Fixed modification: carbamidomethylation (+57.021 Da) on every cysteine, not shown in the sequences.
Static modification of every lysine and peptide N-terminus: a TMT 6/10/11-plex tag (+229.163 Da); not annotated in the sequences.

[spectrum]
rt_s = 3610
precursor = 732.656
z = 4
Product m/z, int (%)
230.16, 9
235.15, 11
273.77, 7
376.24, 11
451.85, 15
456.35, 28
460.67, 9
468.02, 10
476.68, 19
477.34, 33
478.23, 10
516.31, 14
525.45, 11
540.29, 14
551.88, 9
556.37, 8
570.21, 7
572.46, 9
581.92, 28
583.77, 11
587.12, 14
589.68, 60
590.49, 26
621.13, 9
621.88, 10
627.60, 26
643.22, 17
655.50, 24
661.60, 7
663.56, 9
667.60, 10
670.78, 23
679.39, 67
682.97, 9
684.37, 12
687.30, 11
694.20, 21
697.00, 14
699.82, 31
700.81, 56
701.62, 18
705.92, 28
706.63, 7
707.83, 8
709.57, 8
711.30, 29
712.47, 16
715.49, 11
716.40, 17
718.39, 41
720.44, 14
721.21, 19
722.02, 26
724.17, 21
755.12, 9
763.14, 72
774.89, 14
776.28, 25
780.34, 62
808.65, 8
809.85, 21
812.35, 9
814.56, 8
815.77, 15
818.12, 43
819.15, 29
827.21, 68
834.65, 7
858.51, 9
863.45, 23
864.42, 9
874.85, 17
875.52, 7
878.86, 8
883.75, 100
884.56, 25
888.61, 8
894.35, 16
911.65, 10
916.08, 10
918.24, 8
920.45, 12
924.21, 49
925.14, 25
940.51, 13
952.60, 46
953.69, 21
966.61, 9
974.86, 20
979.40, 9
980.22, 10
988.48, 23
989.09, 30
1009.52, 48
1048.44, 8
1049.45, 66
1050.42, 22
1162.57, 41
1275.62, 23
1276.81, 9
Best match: EDSSGASGEILQNTKPHQITK [high]
Mods: only the fixed ones; Formula: C117[13C]12H214N31[15N]3O42; Intensity explained: 43%; Backbone bonds with an ion: 14 of 20; Protein: Probable ATP-dependent RNA helicase DDX60-like (DDX60L, Q5H9U9); Taxon: Homo sapiens; Neutral mass: 2926.595 Da; Order not fixed by the main ion series: E1-A6, P16-H17
Interpreted peaks: 376.24 is y1, 477.34 is y2, 478.23 is y2 isotope, 572.46 is y3-H2O, 581.92 is b10++, 589.68 is y11+++, 687.30 is b5-H2O, 705.92 is y8++, 718.39 is y4, 763.14 is y9++, 776.28 is b6, 780.34 is b18+++, 809.85 is b14++, 818.12 is b19+++ or y10-H2O++, 827.21 is y10++, 863.45 is b7, 864.42 is b7 isotope, 883.75 is y11++, 920.45 is b8, 952.60 is y6, 953.69 is y6 isotope, 988.48 is b15++, 1049.45 is b9, 1050.42 is b9 isotope, 1162.57 is b10, 1275.62 is b11

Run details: Biological source: Homo sapiens. Sample details: fraction: 2. The digest was prepared with trypsin. Spectra were acquired by CID fragmentation; the instrument was Orbitrap Fusion Lumos. Low-resolution MS/MS; allow 0.5 m/z on fragment masses.